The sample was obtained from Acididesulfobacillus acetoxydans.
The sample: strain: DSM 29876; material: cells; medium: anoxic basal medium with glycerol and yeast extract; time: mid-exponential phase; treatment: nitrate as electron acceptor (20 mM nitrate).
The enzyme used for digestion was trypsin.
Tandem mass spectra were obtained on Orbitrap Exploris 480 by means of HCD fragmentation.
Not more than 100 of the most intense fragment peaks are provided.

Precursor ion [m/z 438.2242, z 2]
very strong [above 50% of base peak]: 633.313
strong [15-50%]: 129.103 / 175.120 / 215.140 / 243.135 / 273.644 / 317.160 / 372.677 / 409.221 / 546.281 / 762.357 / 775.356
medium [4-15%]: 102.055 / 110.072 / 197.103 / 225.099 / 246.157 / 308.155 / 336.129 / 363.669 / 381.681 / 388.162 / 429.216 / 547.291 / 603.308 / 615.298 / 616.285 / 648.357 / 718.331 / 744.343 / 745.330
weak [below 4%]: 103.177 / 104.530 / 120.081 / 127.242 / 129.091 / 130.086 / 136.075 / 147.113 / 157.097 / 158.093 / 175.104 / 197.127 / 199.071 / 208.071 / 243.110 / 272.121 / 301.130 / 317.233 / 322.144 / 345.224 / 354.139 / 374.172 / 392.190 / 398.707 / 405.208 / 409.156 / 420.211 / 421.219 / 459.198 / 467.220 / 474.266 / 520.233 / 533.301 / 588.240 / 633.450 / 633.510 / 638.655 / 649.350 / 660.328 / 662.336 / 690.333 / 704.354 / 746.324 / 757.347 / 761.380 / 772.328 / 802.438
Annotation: 102.055 -> immonium E; 110.072 -> immonium H; 136.075 -> immonium Y; 158.093 -> y1-NH3; 175.120 -> y1; 197.103 -> int SH-CO; 215.140 -> a2; 225.099 -> int SH; 243.135 -> b2; 246.157 -> y2; 273.644 -> y4++; 301.130 -> int HY; 308.155 -> y5-H2O++; 317.160 -> y5++; 336.129 -> int ESH-H2O; 354.139 -> int ESH; 372.677 -> y6-H2O++; 381.681 -> y6++; 388.162 -> int SHY; 392.190 -> y3-NH3; 409.221 -> y3; 429.216 -> precursor-H2O++; 459.198 -> int SHYA; 546.281 -> y4; 615.298 -> y5-H2O; 616.285 -> y5-NH3; 633.313 -> y5; 744.343 -> y6-H2O; 745.330 -> y6-NH3; 762.357 -> y6
Peptide candidates:
#1 LESHYAR: 99%
Mods: none | Formula: C38H58N12O12 | Matched intensity: 79% | Bond coverage: 6 of 6 | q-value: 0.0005 | Source protein: Alkyl hydroperoxide reductase subunit C-like protein (DEACI_2632, A0A8S0X5W7) | Neutral mass: 874.434 Da | Specificity: one end was not made by the enzyme